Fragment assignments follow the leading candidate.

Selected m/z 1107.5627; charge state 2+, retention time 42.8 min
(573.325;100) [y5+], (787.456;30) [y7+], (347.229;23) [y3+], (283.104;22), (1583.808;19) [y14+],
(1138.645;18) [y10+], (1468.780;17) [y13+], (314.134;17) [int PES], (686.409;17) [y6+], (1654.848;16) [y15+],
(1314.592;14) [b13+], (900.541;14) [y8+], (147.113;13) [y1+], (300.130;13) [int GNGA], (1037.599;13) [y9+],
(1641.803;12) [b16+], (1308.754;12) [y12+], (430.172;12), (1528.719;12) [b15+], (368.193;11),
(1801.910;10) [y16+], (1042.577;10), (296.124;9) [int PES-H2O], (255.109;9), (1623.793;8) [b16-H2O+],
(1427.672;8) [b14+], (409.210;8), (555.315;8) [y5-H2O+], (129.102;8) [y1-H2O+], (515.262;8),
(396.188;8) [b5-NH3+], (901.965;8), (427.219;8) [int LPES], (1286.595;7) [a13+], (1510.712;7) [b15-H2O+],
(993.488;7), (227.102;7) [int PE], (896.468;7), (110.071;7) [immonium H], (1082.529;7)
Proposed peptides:
1. IGNGAFADC(+57.02)GITHITLPESIK (0.99)
Mods: carbamidomethylation on C9 | Chemical formula: C97H156N26O31S | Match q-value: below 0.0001 | Neutral mass: 2213.111 Da | Stretches of unproven order: I1-A5, G10-I11, P17-E18, S19-I20

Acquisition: Material from Prevotella intermedia ATCC 25611 = DSM 20706 was analysed. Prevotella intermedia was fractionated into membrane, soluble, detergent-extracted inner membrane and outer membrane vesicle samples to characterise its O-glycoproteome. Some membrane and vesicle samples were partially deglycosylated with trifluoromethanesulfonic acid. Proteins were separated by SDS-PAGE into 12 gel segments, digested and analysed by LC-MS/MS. Recorded for this sample: strain: ATCC 25611. Enzyme used for proteolysis: trypsin. Instrument = Orbitrap Fusion Lumos.